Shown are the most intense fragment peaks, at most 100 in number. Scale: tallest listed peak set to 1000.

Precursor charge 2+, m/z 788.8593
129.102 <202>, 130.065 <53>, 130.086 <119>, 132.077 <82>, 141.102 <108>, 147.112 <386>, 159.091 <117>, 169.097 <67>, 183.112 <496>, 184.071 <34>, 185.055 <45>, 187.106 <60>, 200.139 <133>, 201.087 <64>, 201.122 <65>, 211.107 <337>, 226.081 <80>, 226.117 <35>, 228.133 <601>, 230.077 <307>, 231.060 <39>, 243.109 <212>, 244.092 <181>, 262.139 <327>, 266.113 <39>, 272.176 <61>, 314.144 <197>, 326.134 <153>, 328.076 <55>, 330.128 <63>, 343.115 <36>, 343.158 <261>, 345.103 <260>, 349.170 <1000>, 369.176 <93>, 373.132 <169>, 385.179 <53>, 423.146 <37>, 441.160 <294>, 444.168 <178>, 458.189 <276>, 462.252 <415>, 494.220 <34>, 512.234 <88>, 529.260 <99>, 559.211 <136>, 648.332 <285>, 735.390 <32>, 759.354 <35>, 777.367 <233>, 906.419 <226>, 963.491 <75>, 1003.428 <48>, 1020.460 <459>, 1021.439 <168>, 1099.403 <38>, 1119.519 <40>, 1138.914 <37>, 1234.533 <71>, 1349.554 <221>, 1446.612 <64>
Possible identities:
* LNDDVNEEWISDK 99%
Chemical formula: C67H101N17O27
Calculated mass: 1575.7053 Da
Precursor mass error: -0.8 ppm
Intensity explained: 77%
Bond coverage: 11 of 12
Source protein: NADH-ubiquinone oxidoreductase 78 kDa subunit, mitochondrial (DASC09_024410, A0AAV5QKI3)
Residues whose order the peaks leave open: L1-N2
Annotation: 129.102 is y1-H2O | 130.086 is y1-NH3 | 147.112 is y1 | 159.091 is imm(W) | 183.112 is internal IS-H2O | 200.139 is a2 | 201.122 is internal IS | 211.107 is b2-NH3 | 226.081 is internal NE-H2O | 228.133 is b2 | 230.077 is internal ND | 231.060 is internal DD | 244.092 is internal NE | 262.139 is y2 | 326.134 is b3-NH3 | 330.128 is internal DDV | 343.158 is b3 | 345.103 is internal NDD | 349.170 is y3 | 373.132 is internal NEE | 441.160 is b4-NH3 | 444.168 is internal NDDV | 458.189 is b4 | 462.252 is y4 | 559.211 is internal NEEW | 648.332 is y5 | 777.367 is y6 | 906.419 is y7 | 1003.428 is y8-NH3 | 1020.460 is y8 | 1119.519 is y9

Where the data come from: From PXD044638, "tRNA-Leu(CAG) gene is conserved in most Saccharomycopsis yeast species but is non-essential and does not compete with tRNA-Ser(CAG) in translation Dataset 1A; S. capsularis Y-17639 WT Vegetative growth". Sample origin: Saccharomycopsis capsularis. Sample details: strain: NRRL Y-17639; genotype: wild type; material: cells; medium: YPD agar; time: vegetative growth, 3 days. For digestion, trypsin was used. Recorded on Q Exactive. Processing: isotope clusters collapsed and converted to charge 1; other peaks left as measured.